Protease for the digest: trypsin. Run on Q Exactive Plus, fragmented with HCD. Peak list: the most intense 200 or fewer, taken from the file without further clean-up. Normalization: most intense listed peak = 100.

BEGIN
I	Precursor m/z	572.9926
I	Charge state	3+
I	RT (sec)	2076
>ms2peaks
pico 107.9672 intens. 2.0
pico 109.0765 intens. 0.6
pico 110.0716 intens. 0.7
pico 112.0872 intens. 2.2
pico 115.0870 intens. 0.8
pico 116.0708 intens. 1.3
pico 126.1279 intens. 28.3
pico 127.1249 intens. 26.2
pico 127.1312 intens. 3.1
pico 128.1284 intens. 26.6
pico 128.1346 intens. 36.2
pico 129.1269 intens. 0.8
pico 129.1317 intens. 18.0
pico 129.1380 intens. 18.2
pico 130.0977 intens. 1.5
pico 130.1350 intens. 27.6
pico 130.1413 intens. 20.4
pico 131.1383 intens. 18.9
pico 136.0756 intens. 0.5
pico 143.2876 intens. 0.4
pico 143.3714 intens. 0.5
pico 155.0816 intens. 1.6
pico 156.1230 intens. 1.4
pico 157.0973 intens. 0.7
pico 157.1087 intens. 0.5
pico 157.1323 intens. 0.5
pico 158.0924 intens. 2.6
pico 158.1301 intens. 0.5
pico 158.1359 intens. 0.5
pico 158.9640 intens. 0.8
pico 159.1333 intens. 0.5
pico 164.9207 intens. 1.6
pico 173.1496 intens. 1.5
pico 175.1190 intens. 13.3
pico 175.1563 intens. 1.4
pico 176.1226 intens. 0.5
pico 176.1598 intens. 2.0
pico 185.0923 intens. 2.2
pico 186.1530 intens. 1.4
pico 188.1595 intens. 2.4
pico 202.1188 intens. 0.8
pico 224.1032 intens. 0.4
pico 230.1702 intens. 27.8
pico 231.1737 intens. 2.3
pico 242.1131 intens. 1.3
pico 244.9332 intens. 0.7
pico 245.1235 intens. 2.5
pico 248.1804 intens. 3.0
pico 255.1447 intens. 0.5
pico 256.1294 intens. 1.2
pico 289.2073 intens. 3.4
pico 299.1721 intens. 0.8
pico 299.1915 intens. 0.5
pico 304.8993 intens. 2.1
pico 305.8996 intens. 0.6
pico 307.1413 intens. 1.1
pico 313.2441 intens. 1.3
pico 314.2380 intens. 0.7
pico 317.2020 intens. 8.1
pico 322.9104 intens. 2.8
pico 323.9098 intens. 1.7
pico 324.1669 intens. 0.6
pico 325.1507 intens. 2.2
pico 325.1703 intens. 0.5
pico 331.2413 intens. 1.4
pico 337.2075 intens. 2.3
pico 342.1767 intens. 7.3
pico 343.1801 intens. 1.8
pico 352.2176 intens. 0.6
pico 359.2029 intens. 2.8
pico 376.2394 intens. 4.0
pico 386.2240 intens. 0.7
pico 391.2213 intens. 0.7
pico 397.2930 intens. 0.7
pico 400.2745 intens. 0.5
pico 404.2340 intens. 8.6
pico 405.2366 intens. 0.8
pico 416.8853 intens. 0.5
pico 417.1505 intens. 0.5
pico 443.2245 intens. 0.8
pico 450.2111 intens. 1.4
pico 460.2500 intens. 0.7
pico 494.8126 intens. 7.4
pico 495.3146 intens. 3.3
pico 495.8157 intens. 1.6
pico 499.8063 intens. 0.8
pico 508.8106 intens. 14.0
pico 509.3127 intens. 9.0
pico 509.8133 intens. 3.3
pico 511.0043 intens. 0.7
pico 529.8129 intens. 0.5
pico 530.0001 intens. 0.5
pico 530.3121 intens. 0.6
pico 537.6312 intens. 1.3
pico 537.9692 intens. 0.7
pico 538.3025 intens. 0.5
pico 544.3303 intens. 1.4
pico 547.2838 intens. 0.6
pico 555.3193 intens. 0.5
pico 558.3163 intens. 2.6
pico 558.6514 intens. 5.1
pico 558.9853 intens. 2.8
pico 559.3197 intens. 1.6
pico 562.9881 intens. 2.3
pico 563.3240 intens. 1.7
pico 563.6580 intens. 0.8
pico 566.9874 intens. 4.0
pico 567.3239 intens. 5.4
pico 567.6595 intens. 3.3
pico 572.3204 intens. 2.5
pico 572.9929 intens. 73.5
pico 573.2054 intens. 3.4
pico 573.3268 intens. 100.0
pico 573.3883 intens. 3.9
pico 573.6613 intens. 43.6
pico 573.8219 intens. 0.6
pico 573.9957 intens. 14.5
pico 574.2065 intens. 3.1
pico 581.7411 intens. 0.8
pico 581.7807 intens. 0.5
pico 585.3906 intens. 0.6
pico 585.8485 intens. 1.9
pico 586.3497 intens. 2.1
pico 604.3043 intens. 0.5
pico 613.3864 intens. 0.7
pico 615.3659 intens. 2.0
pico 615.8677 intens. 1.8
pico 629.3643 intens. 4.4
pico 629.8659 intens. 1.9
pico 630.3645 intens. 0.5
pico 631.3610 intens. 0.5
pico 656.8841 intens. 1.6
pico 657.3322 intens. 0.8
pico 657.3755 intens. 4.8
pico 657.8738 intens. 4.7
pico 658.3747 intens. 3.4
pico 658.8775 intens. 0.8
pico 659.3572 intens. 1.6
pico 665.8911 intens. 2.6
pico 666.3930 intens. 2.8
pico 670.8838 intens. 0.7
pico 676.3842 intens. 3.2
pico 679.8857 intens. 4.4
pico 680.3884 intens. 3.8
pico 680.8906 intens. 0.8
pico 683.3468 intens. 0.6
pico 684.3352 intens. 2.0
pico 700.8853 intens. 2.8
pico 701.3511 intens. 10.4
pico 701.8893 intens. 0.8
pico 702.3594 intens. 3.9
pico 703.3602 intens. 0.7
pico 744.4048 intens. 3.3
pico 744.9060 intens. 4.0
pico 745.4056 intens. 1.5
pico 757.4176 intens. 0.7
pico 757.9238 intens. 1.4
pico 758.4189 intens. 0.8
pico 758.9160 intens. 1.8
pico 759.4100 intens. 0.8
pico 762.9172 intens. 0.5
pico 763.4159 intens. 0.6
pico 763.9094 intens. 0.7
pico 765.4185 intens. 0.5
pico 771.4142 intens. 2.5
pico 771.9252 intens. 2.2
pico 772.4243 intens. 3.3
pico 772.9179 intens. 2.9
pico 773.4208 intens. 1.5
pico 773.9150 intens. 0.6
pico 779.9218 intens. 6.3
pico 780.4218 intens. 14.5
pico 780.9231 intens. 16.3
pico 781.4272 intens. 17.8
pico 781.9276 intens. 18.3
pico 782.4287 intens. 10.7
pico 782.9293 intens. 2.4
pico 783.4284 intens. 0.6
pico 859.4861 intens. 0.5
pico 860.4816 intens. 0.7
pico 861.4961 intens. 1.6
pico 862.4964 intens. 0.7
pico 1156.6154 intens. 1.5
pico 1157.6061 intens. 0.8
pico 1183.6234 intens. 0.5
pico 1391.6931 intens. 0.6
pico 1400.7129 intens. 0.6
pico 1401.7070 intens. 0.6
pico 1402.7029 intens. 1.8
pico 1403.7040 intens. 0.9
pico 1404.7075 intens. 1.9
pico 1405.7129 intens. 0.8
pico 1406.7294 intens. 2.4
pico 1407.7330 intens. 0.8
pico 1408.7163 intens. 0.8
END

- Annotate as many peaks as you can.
  - 175.1190: y1 +R
- 359.2029: y3 +PS
- 460.2500: y4 +T
- 547.2838: y5 +S
- 604.3043: y6 +G
- 701.3511: y7 +P
- 529.8129: y8++ +K[TMT6plex]
- 657.3755: y11++ +PAS
- 700.8853: y12++ +S
- 317.2020: b1 +[TMT6plex]-S
- 404.2340: b2 +S
- 659.3572: b5 +PAS
- 508.8106: b6++ +K[TMT6plex]
- 585.8485: b8++ +PG
- 629.3643: b9++ +S
- 679.8857: b10++ +T
- 157.1087: y1-H2O
- 158.0924: y1-NH3
- 245.1235: y2-NH3
- 342.1767: y3-NH3
- 443.2245: y4-NH3
- 683.3468: y7-H2O
- 684.3352: y7-NH3
- 386.2240: b2-H2O
- 499.8063: b6-H2O++
- 670.8838: b10-H2O++
- 762.9172: b12-H2O++
- 763.4159: b12-NH3++
- 289.2073: a1
- 376.2394: a2
- 631.3610: a5
- 566.9874: p-H2O+++
- 567.3239: p-NH3+++
- 572.9929: p+++
- 224.1032: int PGS-H2O
- 242.1131: int PGS
- 256.1294: int SPA
- 613.3864: int PASK[TMT6plex]
- 112.0872: R-NH3 immonium
- 230.1702: whole tag
- 126.1279: reporter ion
- 127.1249: reporter ion
- 127.1312: reporter ion
- 128.1284: reporter ion
- 128.1346: reporter ion
- 129.1269: reporter ion
- 129.1317: reporter ion
- 129.1380: reporter ion
- 130.1350: reporter ion
- 130.1413: reporter ion
- 131.1383: reporter ion
- 176.1226: y1 13C
- 231.1737: whole tag 13C
- 343.1801: y3-NH3 13C
- 405.2366: b2 13C
- 509.3127: b6++ 13C
- 509.8133: b6++ 13C2
- 530.3121: y8++ 13C
- 567.6595: p-NH3+++ 13C
- 573.3268: p+++ 13C
- 573.6613: p+++ 13C2
- 573.9957: p+++ 13C3
- 586.3497: b8++ 13C
- 629.8659: b9++ 13C
- 630.3645: b9++ 13C2
- 657.8738: y11++ 13C
- 658.3747: y11++ 13C2
- 658.8775: y11++ 13C3
- 680.3884: b10++ 13C
- 680.8906: b10++ 13C2
- 702.3594: y7 13C
- 703.3602: y7 13C2

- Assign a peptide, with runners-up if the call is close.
  * [TMT6plex]-SSPASK[TMT6plex]PGSTPSR: 99%